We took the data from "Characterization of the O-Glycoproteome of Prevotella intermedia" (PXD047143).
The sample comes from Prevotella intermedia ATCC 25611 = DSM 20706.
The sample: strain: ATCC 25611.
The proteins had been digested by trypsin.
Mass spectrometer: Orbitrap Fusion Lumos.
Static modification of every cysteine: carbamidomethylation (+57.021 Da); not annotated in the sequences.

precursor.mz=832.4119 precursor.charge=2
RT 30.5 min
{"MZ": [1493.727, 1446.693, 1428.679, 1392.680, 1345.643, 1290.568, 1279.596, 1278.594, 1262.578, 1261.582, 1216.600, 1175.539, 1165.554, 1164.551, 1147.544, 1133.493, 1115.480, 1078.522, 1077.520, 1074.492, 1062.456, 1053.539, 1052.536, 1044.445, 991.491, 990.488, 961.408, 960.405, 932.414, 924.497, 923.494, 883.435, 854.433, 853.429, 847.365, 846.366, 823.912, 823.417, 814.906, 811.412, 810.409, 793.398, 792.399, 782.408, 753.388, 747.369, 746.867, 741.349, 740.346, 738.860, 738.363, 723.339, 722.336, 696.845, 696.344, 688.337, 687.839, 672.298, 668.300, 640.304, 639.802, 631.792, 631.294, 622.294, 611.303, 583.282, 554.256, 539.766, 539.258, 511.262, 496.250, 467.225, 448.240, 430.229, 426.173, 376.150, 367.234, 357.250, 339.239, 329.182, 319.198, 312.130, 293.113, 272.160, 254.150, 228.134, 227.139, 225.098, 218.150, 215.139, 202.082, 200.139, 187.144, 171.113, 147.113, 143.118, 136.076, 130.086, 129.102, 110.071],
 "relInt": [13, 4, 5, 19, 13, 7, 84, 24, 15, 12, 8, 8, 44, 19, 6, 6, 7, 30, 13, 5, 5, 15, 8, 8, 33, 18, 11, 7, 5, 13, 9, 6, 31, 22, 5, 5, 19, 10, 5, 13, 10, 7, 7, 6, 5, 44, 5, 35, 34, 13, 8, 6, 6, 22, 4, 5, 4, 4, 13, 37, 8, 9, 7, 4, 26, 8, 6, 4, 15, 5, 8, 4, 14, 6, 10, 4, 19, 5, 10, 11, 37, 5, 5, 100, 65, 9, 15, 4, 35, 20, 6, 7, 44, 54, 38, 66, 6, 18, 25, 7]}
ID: GITIN[Deamidated]SSHIEYETAK
Estimated confidence: toss-up, 50%
Alternative assignments: GITINSSHIEYETAK selected as M+1 (toss-up, 45%)
The extra dalton could be deamidation or an isotope peak.
Source protein: Elongation factor Tu (tuf, A0A2A6EK37)
Position in protein: 62-76
Organism: Prevotella intermedia
Measured neutral mass: 1662.809 Da
Annotation, taking the likeliest candidate:
mz,ion
272.160,b3+
1279.596,y11+
143.118,a2+
254.150,b3-H2O+
171.113,b2+
747.369,y13++
187.144,int IT-CO
147.113,y1+
640.304,y11++
319.198,y3+
218.150,y2+
740.346,y6+
611.303,y5+
129.102,y1-H2O+
696.845,y12++
853.429,y7+
215.139,int IT
1392.680,y12+
1164.551,y10+
367.234,b4-H2O+
823.912,p-NH3++
990.488,y8+
130.086,y1-NH3+
1262.578,y11-NH3+
539.258,y9++
1053.539,b10+
448.240,y4+
1077.520,y9+
924.497,b9+
738.860,y13-NH3++
1493.727,y13+
1345.643,b12+
1261.582,y11-H2O+
823.417,p-H2O++
631.792,y11-NH3++
738.363,y13-H2O++
1216.600,b11+
110.071,Imm-H
793.398,b8-H2O+
200.139,y2-H2O+
631.294,y11-H2O++
1147.544,y10-NH3+
136.076,Imm-Y
722.336,y6-H2O+
430.229,y4-H2O+
688.337,y12-H2O++ isotope
312.130,int SSH
1428.679,b13-H2O+
293.113,int EY
225.098,int SH
1446.693,b13+
467.225,int SHIE
687.839,y12-H2O++